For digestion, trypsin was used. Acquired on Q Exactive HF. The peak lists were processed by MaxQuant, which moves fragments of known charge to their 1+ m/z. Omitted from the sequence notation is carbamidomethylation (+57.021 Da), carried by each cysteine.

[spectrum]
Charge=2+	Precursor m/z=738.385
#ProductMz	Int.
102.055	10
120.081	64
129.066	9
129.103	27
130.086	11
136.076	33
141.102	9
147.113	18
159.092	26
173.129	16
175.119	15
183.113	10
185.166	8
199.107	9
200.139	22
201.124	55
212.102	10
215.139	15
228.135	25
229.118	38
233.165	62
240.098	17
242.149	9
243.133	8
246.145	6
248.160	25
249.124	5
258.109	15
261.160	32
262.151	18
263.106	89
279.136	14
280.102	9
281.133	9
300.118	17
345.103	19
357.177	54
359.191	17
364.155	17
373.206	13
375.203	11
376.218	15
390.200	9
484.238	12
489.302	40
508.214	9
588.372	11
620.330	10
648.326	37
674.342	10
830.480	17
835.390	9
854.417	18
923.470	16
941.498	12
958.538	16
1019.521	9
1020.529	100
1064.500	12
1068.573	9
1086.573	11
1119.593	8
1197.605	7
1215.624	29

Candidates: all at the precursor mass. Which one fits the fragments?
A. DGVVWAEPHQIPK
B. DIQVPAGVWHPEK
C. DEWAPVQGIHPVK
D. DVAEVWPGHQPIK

Candidate B.

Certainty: confident
Marked peaks: 102.055 = immonium E, 129.103 = y1-H2O, 130.086 = y1-NH3, 147.113 = y1, 159.092 = immonium W, 201.124 = a2, 228.135 = internal-AGV, 229.118 = b2, 357.177 = b3, 373.206 = y3, 648.326 = internal-PAGVWH, 923.470 = y8, 1020.529 = y9, 1119.593 = y10